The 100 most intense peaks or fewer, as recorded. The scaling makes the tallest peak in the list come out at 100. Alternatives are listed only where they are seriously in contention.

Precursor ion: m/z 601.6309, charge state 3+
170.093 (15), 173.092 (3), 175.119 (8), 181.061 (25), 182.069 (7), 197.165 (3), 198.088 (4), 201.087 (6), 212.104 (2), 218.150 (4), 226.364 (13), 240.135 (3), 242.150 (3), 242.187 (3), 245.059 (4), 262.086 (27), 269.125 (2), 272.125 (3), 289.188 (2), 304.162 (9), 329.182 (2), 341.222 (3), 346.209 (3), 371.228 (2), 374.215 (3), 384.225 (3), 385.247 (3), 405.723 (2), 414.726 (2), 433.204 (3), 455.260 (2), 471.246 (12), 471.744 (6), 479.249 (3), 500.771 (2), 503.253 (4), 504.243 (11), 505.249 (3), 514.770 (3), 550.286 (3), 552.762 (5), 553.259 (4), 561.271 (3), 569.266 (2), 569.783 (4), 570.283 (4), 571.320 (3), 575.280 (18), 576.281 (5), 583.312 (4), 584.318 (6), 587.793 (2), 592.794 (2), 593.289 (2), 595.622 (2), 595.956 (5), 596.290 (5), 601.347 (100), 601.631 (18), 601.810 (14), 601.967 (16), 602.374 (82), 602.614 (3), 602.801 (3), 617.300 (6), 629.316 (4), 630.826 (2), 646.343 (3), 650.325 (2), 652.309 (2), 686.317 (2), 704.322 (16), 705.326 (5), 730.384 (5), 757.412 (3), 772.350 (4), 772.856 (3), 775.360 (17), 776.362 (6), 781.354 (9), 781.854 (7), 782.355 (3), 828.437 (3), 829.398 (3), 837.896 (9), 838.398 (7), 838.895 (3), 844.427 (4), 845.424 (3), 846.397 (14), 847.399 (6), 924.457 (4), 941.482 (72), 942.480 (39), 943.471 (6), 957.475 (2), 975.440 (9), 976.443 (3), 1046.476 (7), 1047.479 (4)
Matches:
1. KLEEEKAEAAEAAEER (99%)
Modified residues: none | Formula: C74H123N21O31 | Calculated monoisotopic mass: 1801.8694 Da | Precursor mass error: +0.8 ppm | Share of listed intensity explained: 33% | Bonds covered: 15 of 15 | From protein: Hamartin (TSC1, Q92574) | Position in protein: 977-992 | Precursor neutral mass: 1801.871 Da
Assignments: 175.119: y_1 | 304.162: y_2 | 433.204: y_3 | 504.243: y_4 | 575.280: y_5 | 704.322: y_6 | 775.360: y_7 | 846.397: y_8 | 975.440: y_9 | 1046.476: y_10 | 587.793: y_11^2 | 652.309: y_12^2 | 781.354: y_14^2 | 837.896: y_15^2 | 242.187: b_2 | 371.228: b_3 | 629.316: b_5 | 757.412: b_6 | 414.726: b_7^2 | 479.249: b_8^2 | 514.770: b_9^2 | 550.286: b_10^2 | 650.325: b_12^2 | 686.317: y_6-18 | 772.350: y_14-18^2 | 405.723: b_7-18^2 | 595.622: precursor-18^3 | 595.956: precursor-17^3 | 601.631: precursor^3 | 272.125: internal-AEA | 329.182: internal-EKA | 505.249: y_4+i | 576.281: y_5+i | 596.290: precursor-17^3+i | 601.967: precursor^3+i | 705.326: y_6+i | 772.856: y_14-18^2+i | 776.362: y_7+i | 781.854: y_14^2+i | 782.355: y_14^2+2i | 838.398: y_15^2+i | 838.895: y_15^2+2i | 847.399: y_8+i | 976.443: y_9+i | 1047.479: y_10+i

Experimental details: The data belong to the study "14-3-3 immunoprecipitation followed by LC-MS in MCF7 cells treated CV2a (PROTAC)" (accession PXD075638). The material is from Homo sapiens. Experimental condition: strain: MCF7; material: cells; extract: pan-14-3-3 immunoprecipitation. Cleavage enzyme: trypsin. Acquired on Orbitrap Exploris 480 with HCD.